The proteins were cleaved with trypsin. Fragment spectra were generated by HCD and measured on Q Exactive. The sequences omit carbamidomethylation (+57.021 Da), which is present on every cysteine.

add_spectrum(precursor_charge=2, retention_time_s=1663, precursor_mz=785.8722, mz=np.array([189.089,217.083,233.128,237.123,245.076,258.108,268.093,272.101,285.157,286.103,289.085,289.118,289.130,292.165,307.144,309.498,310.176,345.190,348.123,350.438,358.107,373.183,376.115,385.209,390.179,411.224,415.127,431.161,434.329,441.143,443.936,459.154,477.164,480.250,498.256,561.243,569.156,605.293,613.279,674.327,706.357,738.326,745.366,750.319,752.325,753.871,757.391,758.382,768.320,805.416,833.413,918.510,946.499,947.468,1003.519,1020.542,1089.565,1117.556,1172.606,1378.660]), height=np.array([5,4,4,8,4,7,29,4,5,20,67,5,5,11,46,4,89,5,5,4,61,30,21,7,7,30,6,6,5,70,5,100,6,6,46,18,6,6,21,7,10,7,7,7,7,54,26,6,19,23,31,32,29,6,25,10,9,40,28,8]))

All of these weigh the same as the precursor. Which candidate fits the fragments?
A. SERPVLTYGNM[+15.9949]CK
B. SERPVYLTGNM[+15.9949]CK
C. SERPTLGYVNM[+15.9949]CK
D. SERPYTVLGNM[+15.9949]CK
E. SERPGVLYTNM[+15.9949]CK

SERPYTVLGNM[+15.9949]CK, listed as D.

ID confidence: very strong, 99%
Peaks accounted for:
ion	m/z
a2	189.089
b2	217.083
y2-18	289.130
y2	307.144
a3	345.190
b3	373.183
y3-64	390.179
y5-64	561.243
y6-64	674.327
y6	738.326
p-64^2	753.871
a7	805.416
b7	833.413
b8	946.499
b9	1003.519
a10	1089.565
b10	1117.556